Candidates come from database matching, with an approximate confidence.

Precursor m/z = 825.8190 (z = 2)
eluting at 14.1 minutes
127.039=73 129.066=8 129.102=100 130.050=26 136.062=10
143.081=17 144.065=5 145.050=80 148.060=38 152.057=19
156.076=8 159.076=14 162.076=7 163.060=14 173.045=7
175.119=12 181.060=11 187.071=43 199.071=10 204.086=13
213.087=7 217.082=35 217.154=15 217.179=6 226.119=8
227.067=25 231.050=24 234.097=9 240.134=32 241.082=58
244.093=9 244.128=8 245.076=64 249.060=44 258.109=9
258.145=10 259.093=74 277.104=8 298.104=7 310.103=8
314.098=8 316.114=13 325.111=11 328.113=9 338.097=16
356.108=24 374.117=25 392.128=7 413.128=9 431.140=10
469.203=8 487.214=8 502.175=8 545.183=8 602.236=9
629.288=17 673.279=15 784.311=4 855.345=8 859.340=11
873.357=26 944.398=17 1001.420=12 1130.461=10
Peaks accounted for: 259.09 y2-H2O, 148.06 y1, 873.36 b9, 130.05 y1-H2O, 374.12 y3-H2O, 143.08 b2, 944.40 b10, 629.29 b7, 316.11 int EDA, 1001.42 b11, 1130.46 b12, 431.14 int DEDA, 244.09 int DAG, 258.11 int AGE, 277.10 y2, 855.35 b9-H2O, 244.13 a3, 392.13 y3, 298.10 int EDA-H2O
Likeliest peptide: AAEKGGDEDAGEEDEE 0.99
Formula: C63H95N17O35
Intensity explained: 27%
Cleavages seen: 9 of 15
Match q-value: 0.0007
Measured neutral mass: 1649.623 Da
Stretches of unproven order: E3-D7, E8-D9

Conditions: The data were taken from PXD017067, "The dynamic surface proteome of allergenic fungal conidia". Sample conditions: organism: Alternaria alternata; material: resting conidia. Proteins were proteolysed with trypsin. Note that the instrument was Q Exactive.